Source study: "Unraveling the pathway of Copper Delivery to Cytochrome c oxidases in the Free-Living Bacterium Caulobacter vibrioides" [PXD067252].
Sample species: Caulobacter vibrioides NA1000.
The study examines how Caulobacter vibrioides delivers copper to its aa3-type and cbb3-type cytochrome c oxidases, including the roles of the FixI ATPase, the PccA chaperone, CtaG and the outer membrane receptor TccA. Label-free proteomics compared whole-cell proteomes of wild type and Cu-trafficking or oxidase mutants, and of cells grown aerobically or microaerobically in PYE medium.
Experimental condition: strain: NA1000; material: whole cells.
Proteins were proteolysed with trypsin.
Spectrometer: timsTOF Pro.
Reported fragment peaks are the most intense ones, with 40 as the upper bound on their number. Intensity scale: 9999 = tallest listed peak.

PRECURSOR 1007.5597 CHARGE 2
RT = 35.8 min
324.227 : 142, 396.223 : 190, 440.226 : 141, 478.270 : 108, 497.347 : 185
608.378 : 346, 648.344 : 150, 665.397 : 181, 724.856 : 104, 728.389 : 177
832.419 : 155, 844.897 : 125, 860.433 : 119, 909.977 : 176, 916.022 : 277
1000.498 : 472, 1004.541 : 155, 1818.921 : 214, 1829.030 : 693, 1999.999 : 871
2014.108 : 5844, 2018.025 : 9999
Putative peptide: GQPILVGTVSIEKSEELSK
ID confidence: 0.60
Other possibilities: anything else [0.40]
Measured neutral mass: 2013.105 Da
Peak identities:
b4	396.223
b6	608.378
b7	665.397
y17	1829.030
p	2014.108